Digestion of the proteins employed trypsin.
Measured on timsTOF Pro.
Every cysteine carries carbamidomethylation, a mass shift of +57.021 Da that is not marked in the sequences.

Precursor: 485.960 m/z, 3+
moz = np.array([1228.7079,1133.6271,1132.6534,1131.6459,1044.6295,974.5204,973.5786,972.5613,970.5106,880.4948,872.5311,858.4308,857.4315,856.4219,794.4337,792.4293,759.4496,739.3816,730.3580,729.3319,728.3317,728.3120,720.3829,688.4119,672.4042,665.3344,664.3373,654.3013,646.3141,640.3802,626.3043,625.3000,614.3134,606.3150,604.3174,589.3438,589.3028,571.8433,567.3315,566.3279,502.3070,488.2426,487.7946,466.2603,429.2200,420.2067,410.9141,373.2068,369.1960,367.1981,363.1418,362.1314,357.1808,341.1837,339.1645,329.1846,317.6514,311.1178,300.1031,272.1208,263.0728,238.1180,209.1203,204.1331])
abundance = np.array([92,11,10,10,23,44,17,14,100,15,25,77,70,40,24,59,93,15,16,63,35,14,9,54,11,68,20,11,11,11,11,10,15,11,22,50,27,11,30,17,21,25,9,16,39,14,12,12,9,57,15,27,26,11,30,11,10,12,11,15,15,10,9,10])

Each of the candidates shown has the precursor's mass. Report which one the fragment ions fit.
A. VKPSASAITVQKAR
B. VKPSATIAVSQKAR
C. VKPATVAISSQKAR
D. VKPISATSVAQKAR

Which one? B, VKPSATIAVSQKAR.

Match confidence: 0.99
Ions assigned:
373.21: internal SATI
466.26: b5-NH3
502.31: y4
566.33: y11++
589.34: y5
688.41: y6
759.45: y7
872.53: y8
973.58: y9
1044.63: y10
1131.65: y11
1132.65: y11 M+1
1228.71: y12